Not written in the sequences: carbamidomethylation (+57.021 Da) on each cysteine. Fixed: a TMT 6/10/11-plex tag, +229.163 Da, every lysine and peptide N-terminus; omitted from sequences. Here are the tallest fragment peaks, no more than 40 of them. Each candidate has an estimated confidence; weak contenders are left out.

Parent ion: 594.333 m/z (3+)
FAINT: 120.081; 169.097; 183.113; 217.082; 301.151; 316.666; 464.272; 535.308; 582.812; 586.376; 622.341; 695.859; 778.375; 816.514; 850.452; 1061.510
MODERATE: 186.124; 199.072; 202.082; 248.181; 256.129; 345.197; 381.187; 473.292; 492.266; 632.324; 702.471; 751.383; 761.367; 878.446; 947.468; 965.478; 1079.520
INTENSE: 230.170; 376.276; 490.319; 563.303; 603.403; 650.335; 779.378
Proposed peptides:
* DFASEVSNVLNK [99%]
Modified residues: only the fixed ones | Theoretical neutral mass: 1779.9773 Da | Intensity explained: 92% | Protein: Signal transducing adapter molecule 1 (STAM, Q92783) | Residues: 88-99 | Taxon: Homo sapiens | Order not fixed by the main ion series: none
Fragment matches: 376.276 [y1] | 490.319 [y2] | 603.403 [y3] | 702.471 [y4] | 816.514 [y5] | 345.197 [b1] | 492.266 [b2] | 563.303 [b3] | 650.335 [b4] | 779.378 [b5] | 878.446 [b6] | 965.478 [b7] | 1079.520 [b8] | 473.292 [y2-NH3] | 586.376 [y3-NH3] | 632.324 [b4-H2O] | 761.367 [b5-H2O] | 947.468 [b7-H2O] | 1061.510 [b8-H2O] | 464.272 [a2] | 535.308 [a3] | 622.341 [a4] | 751.383 [a5] | 850.452 [a6] | 199.072 [int(SE-H2O)] | 202.082 [int(SN)] | 217.082 [int(SE)] | 301.151 [int(VSN)] | 120.081 [immonium F] | 230.170 [tag ion]

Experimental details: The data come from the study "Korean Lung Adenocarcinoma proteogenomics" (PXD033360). Organism(s): Homo sapiens. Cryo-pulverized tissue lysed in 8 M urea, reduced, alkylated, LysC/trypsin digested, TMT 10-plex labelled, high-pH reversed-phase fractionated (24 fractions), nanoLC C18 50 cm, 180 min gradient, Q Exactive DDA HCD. Digest: trypsin. The fragmentation method was HCD, and the measurements were made on Q Exactive.